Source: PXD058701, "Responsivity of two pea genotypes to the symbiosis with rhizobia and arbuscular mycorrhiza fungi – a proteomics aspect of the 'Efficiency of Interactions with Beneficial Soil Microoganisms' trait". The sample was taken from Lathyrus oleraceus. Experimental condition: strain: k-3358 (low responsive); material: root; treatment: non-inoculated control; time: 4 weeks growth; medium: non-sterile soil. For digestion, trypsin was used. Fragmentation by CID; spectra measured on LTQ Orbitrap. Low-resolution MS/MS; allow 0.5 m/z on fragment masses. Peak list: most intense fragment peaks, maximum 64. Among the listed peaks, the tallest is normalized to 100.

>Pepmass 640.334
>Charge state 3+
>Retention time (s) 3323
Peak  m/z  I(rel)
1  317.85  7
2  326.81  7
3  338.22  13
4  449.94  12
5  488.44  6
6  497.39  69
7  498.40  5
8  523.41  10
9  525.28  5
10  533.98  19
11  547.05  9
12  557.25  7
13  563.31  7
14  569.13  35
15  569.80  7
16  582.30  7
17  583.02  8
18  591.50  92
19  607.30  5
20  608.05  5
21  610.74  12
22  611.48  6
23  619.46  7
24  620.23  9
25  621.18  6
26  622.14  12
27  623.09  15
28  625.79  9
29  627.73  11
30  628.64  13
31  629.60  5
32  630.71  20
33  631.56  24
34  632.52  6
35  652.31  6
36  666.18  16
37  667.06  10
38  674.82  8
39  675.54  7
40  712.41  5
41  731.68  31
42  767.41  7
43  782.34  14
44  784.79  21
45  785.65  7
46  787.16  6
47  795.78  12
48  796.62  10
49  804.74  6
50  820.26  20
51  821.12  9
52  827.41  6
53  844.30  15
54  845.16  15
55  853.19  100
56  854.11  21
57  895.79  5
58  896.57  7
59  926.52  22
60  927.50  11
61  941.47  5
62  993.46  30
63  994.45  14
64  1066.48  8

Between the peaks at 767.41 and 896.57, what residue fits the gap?
The interval measures 129.16 and matches glutamate (E), residue mass 129.04.

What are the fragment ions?
523.41: y4+
652.31: y5+
326.81: y5++
767.41: y6+
896.57: y7+
993.46: y8+
497.39: y8++
547.05: y9++
610.74: y10++
674.82: y11++
731.68: y12++
795.78: y13++
853.19: y14++
569.13: y14+++
827.41: b7+
926.52: b8+
927.50: b8+ M+1
994.45: y8+ M+1

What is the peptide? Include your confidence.
1) TLNEIQKVPEDEGYRK | firm

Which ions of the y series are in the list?
y4, y5, y6, y7, y8, y9, y10, y11, y12, y13 and y14.

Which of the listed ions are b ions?
b7 and b8.

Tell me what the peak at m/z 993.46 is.
The signal at m/z 993.46 is annotated y8+: the last 8 residues (PEDEGYRK), charge 1+.

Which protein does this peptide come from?
Uncharacterized protein (KIW84_012826, A0A9D5BIT8, Pisum sativum), residues 40 to 55; number of other genes with the same peptide: 1.